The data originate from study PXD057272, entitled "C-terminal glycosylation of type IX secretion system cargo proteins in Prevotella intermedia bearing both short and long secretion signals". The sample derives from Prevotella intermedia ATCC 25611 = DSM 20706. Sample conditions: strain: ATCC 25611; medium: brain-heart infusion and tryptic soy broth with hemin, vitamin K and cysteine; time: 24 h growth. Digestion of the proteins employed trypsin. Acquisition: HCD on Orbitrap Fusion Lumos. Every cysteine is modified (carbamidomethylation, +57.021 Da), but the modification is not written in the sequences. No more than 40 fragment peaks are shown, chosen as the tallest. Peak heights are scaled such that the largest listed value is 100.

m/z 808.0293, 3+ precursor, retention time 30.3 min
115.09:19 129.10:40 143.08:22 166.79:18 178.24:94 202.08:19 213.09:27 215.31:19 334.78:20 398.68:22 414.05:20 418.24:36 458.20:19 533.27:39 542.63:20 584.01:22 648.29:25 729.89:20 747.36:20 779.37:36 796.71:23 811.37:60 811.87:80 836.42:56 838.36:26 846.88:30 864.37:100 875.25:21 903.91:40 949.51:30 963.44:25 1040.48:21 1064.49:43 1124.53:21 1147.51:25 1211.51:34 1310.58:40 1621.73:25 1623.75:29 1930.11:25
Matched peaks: 418.24 y3+ +DRK, 533.27 y4+ +D, 648.29 y5+ +D, 864.37 y7+ +TD, 963.44 y8+ +V, 1064.49 y9+ +T, 1211.51 y10+ +M(+15.99), 1310.58 y11+ +V, 1621.73 y14+ +PDV, 811.37 y14++, 846.88 y15++ +A, 903.91 y16++ +N, 143.08 b2+ +AA, 129.10 y1-H2O+, 1147.51 y10-CH4SO+, 779.37 y14-CH4SO++, 115.09 a2+, 202.08 int. NS, 213.09 int. PD, 811.87 y14++ M+1
Interpretation: AANSGNTNAPDVVM(+15.99)TVTDDDDRK (prob. 99%)
PTMs: oxidation on M14
Chemical formula: C95H156N30O42S
Calculated monoisotopic mass: 2421.0714 Da
Neutral mass: 2421.066 Da